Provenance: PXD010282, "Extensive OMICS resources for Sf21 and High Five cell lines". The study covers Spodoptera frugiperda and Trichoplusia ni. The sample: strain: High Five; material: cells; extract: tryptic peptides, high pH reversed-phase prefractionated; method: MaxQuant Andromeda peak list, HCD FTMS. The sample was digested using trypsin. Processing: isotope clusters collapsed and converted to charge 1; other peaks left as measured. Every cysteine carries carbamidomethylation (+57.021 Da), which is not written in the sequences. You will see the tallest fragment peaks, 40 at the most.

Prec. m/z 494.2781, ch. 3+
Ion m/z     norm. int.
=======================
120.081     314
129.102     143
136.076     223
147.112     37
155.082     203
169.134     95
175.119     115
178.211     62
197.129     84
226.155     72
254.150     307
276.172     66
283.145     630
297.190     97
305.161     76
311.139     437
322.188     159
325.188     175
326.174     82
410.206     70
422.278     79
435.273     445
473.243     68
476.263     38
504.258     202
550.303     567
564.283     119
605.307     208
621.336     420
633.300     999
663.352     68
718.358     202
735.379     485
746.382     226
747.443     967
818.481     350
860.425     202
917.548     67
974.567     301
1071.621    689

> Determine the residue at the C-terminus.
K, lysine.

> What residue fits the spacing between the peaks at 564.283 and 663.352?
That is a gap of 99.069, so it matches valine (V) (residue mass 99.068).

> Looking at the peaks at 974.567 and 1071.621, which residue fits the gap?
Difference 97.054, in line with proline (P) (residue mass 97.053).

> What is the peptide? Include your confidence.
FYVPGVAPVEFKK
Assignment confidence: 99%

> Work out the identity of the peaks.
120.081 immonium F
129.102 y1-H2O
136.076 immonium Y
147.112 y1
155.082 internal PG
169.134 internal VP-CO
197.129 internal VP
254.150 internal VPG
276.172 internal FK
283.145 a2
311.139 b2
325.188 internal PGVA
326.174 internal PVE
410.206 b3
422.278 y3
473.243 internal PVEF
564.283 b5
663.352 b6
747.443 y6
818.481 y7
917.548 y8
974.567 y9
1071.621 y10

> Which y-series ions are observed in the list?
y1, y3, y6, y7, y8, y9 and y10.

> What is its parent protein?
Transmembrane 9 superfamily member (LOC118273184, A0A2H1WXU4, Spodoptera frugiperda), residues 21 to 33 (other genes whose proteins hold it: 1).